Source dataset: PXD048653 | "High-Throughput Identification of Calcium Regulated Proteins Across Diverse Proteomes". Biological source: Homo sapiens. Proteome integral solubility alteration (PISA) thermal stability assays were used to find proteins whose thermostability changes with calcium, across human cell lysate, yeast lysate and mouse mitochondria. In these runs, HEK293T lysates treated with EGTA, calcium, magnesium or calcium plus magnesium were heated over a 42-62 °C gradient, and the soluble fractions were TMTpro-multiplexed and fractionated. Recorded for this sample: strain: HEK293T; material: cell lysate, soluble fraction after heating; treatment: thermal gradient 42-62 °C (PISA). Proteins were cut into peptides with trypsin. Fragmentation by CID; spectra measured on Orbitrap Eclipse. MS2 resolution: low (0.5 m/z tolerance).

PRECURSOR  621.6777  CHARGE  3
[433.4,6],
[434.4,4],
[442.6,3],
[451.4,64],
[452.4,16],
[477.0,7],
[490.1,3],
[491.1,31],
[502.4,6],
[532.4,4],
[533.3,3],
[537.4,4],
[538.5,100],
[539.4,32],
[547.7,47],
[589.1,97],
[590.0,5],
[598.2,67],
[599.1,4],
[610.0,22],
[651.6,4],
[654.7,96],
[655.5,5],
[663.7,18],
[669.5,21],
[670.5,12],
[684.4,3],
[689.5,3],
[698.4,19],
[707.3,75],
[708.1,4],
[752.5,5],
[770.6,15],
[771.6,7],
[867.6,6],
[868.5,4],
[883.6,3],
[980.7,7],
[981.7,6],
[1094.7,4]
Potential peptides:
  (tmtpro)-GW(kyn)DEALLTMSK(tmtpro) (prob. 0.80)
Neutral mass: 1862.011 Da
Marked peaks: 538.5: y2+, 589.1: b8-H2O++, 654.7: b9-H2O++, 707.3: b10++, 598.2: b8++, 451.4: y1+, 547.7: b7++, 539.4: y2+ isotope, 491.1: b6++, 669.5: y3+, 663.7: b9++, 452.4: y1+ isotope, 770.6: y4+, 670.5: y3+ isotope, 771.6: y4+ isotope, 980.7: b6+, 867.6: b5+, 752.5: y4-H2O+, 651.6: y3-H2O+, 868.5: b5+ isotope, 883.6: y5+